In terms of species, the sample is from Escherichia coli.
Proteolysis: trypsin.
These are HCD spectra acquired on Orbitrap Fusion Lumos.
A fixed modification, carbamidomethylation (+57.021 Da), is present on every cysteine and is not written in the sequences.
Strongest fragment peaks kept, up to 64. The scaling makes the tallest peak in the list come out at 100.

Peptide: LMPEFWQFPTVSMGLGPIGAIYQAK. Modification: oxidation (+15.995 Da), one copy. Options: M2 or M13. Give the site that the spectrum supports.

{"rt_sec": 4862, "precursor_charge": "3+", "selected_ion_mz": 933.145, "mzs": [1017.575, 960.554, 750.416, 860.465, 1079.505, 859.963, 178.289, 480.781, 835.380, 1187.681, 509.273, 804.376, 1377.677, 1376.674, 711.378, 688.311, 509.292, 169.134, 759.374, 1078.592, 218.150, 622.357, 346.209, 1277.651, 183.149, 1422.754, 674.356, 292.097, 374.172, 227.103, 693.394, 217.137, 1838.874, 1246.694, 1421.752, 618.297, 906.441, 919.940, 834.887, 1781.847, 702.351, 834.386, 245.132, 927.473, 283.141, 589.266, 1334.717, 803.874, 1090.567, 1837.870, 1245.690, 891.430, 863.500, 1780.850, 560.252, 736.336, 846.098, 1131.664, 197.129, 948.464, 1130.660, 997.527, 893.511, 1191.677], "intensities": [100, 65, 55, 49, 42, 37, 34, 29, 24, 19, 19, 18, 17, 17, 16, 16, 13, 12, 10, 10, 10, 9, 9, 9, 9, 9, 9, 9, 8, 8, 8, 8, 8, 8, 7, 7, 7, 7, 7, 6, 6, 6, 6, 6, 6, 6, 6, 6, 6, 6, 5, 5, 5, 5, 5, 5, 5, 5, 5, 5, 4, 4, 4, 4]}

Modified at M13: LMPEFWQFPTVSM[Oxidation]GLGPIGAIYQAK. b6+ at 804.376, y17++ at 859.963 and b8+ at 1079.505 will fit M13 but will not fit M2.

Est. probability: 0.99
Fragment matches: 217.137: a2+, 218.150: y2+, 227.103: internal PE, 245.132: b2+, 292.097: internal SM[Oxidation]G, 346.209: y3+, 374.172: internal PEF, 480.781: y9++, 509.273: y4+, 509.292: y10++, 560.252: internal PEFW, 589.266: internal PTVSM[Oxidation]G, 618.297: b5+, 622.357: y5+, 688.311: internal PEFWQ, 693.394: y6+, 711.378: y14++, 750.416: y7+, 804.376: b6+, 835.380: internal PEFWQF, 859.963: y17++, 860.465: y17++ isotope, 863.500: y8+, 927.473: p-NH3+++, 960.554: y9+, 997.527: y19++, 1017.575: y10+, 1079.505: b8+, 1090.567: y20++, 1130.660: y11+, 1131.664: y11+ isotope, 1187.681: y12+, 1334.717: y13+, 1376.674: b11+, 1377.677: b11+ isotope, 1421.752: y14+, 1422.754: y14+ isotope, 1780.850: b15+, 1781.847: b15+ isotope, 1837.870: b16+, 1838.874: b16+ isotope